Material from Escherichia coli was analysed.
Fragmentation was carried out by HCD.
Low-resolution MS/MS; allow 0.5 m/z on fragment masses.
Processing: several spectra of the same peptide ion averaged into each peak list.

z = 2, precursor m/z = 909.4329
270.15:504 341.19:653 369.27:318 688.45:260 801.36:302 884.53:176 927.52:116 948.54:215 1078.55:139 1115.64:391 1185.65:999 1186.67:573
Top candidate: EAPDGVATEM(+15.99)LDEGLVR - 60%
Peak annotations:
- y6, 688.45
- y7 +L, 801.36
- y8 +M(+15.99), 948.54
- y3-H2O, 369.27
- a3, 270.15